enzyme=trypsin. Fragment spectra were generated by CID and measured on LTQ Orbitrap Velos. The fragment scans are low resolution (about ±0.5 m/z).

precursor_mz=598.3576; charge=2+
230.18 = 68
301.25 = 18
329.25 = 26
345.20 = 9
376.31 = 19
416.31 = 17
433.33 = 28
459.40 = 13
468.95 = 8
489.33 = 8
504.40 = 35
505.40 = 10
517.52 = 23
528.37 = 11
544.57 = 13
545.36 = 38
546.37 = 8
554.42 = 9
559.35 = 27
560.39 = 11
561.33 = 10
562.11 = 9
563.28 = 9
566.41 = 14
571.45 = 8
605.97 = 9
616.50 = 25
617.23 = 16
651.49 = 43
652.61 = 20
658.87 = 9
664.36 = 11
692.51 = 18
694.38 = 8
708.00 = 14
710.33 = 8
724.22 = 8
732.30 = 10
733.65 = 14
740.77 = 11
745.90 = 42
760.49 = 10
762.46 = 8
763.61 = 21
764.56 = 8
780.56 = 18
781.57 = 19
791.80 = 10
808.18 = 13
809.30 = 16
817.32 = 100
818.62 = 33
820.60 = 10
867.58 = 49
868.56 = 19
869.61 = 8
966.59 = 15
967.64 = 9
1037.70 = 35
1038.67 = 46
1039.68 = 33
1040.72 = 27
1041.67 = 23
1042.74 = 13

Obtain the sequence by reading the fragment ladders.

From precursor m/z 598.3576 and charge 2+, the neutral mass comes to 1194.701 Da.

The y ladder begins at 19.018 (water plus a proton) and is read from the C-terminus:
y1 376.31: +357.29 = K(+229.16)
y2 433.33: +57.02 = G
y3 504.40: +71.07 = A
y4 651.49: +147.09 = F
y5 780.56: +129.07 = E
y6 867.58: +87.02 = S
From: last y ion; to: whole peptide (MH+); difference: 328.13 = V with the terminal +229.16

From the N-terminus, the b series, with one proton (1.007) as its origin:
b1 329.25: +328.24 = V with the terminal +229.16
b2 416.31: +87.06 = S
b3 545.36: +129.05 = E
b4 692.51: +147.15 = F
b? 820.60: +128.09 = a mass that would fit Q, or A + G
Gap from the last b ion to MH+ - H2O: 357.10 = K(+229.16)

The peptide (tmt)-VSEFAGK(tmt) is the match, with a theoretical mass of 1194.701 Da.

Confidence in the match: 0.99
Ions assigned: y6 867.58, y4 651.49, b3 545.36, y3 504.40, y2 433.33, b1 329.25, y4 iso1 652.61, y6 iso1 868.56, y1 376.31, y5 780.56, a1 301.25, b4 692.51, b2 416.31, y3 iso1 505.40, b6 820.60, y5-H2O 762.46, b3 iso1 546.37